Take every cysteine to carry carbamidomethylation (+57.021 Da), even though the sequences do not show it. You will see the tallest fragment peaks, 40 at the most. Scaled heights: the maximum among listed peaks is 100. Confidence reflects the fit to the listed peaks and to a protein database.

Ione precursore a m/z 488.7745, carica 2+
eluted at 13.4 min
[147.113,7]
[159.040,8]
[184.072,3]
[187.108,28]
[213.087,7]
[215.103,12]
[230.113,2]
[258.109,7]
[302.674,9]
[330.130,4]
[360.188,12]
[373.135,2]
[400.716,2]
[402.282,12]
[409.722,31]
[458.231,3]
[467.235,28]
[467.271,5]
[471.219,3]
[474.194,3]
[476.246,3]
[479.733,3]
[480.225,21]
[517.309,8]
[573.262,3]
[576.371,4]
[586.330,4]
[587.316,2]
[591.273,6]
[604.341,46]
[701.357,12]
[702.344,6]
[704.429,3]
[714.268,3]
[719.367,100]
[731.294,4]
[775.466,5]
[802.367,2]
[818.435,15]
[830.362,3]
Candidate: [+43.0058]-SAAQTSLKK
Probability correct: 40%
Fragment matches:
y1+	147.113
b2-H2O+	184.072
y5+	576.371
b7+	702.344
y6+	704.429
y7+	775.466

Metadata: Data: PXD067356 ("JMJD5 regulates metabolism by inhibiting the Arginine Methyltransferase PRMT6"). Species listed for the study: Homo sapiens and Mus musculus. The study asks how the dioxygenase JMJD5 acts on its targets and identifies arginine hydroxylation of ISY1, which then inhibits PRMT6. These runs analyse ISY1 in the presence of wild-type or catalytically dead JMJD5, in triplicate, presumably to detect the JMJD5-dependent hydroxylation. Recorded for this sample: genotype: JMJD5 catalytically dead mutant. Enzyme used for proteolysis: trypsin. How were the spectra acquired? On Orbitrap Fusion Lumos, using HCD.